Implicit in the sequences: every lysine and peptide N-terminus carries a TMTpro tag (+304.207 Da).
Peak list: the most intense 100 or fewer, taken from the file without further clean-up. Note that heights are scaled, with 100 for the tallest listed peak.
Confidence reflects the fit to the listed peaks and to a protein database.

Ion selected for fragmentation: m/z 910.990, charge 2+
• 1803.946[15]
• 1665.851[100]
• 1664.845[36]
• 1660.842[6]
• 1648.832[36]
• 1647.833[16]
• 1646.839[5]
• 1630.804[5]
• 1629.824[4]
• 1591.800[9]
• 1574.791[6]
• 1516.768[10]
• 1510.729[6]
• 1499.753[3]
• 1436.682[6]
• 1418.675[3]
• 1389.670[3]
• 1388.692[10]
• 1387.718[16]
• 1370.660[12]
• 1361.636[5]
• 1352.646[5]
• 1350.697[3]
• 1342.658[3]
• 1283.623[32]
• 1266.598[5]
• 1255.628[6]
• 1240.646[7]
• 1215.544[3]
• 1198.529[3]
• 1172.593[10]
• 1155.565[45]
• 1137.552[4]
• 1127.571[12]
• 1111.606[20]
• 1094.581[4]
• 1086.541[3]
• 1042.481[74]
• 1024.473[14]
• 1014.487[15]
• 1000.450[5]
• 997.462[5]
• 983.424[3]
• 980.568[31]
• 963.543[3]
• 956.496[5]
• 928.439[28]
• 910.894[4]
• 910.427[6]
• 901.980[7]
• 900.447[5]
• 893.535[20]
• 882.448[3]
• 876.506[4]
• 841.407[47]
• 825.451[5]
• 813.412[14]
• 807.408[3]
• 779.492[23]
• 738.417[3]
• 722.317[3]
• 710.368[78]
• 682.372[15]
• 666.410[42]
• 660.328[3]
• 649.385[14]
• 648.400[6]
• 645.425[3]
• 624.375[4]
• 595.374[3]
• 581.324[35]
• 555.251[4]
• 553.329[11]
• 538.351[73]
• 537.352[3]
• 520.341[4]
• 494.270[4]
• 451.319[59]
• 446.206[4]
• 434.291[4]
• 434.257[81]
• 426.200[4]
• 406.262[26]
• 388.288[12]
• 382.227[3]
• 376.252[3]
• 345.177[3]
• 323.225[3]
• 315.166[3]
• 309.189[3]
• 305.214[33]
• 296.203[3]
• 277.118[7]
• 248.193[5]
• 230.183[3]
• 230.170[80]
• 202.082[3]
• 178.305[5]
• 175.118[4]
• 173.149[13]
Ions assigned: 202.082: int. SN, 277.118: int. FE, 305.214: whole tag, 315.166: int. SNL, 406.262: a1, 434.257: b1, 434.291: y1-NH3, 446.206: int. MSNL, 451.319: y1, 520.341: y2-H2O, 538.351: y2, 553.329: a2, 581.324: b2, 648.400: y3-H2O, 649.385: y3-NH3, 666.410: y3, 682.372: a3, 710.368: b3, 779.492: y4, 813.412: a4, 841.407: b4, 876.506: y5-NH3, 893.535: y5, 900.447: a5, 901.980: prec-H2O^2, 928.439: b5, 963.543: y6-NH3, 980.568: y6, 1014.487: a6, 1024.473: b6-H2O, 1042.481: b6, 1094.581: y7-NH3, 1111.606: y7, 1127.571: a7, 1137.552: b7-H2O, 1155.565: b7, 1240.646: y8, 1255.628: a8, 1266.598: b8-NH3, 1283.623: b8, 1342.658: a9, 1352.646: b9-H2O, 1370.660: b9, 1387.718: y9
Sequence: EFEMSNLQSK
Match confidence: high
PTMs: only the fixed ones; Formula: C67[13C]14H131N15[15N]4O25S; Calculated monoisotopic mass: 1819.9635 Da; Bond coverage: 9 of 9; Order not shown by the fragments: none

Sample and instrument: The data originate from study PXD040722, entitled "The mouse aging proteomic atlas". The sample was prepared from Mus musculus. Sample details: strain: C57BL/6J; genotype: wild type; mixed in run: ages 6, 15, 24 and 30 months. Protein digestion was performed with trypsin. Spectra were acquired on Orbitrap Fusion Lumos.